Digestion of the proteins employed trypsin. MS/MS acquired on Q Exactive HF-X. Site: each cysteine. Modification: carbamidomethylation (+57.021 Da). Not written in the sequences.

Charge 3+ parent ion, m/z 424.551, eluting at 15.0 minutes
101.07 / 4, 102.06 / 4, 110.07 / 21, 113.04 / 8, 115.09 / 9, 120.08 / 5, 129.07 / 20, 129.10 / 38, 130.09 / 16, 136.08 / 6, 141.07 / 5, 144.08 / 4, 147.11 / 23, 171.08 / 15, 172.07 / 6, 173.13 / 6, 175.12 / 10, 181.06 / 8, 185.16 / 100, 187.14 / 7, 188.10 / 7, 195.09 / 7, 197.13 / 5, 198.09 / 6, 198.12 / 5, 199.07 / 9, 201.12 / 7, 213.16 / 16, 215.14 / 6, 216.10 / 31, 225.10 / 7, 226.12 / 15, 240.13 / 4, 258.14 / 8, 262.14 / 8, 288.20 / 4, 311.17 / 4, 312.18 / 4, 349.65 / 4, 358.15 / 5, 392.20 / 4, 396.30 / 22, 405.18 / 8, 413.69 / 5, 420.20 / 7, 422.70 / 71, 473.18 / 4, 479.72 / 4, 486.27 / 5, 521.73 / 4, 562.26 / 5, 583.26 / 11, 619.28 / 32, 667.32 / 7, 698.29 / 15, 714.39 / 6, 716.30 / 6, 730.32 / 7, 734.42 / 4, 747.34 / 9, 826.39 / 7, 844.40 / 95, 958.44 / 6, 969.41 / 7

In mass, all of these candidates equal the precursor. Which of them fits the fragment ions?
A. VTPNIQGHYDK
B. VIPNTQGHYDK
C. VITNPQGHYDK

VITNPQGHYDK, option C.

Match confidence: 0.99
Explained peaks: 101.07 immonium Q | 110.07 immonium H | 129.10 y1-H2O+ | 130.09 y1-NH3+ | 136.08 immonium Y | 147.11 y1+ | 185.16 a2+ | 187.14 int. IT-CO | 188.10 int. TN-CO | 195.09 int. GH | 197.13 int. IT-H2O | 198.09 int. TN-H2O | 198.12 int. PQ-CO | 213.16 b2+ | 215.14 int. IT | 216.10 int. TN | 226.12 int. PQ | 262.14 y2+ | 358.15 int. GHY | 413.69 y7-H2O++ | 420.20 int. PQGH | 422.70 y7++ | 473.18 int. GHYD | 479.72 y8++ | 521.73 y9-NH3++ | 562.26 y4+ | 583.26 int. PQGHY | 619.28 y5+ | 698.29 int. PQGHYD | 730.32 y6-NH3+ | 747.34 y6+ | 826.39 y7-H2O+ | 844.40 y7+ | 958.44 y8+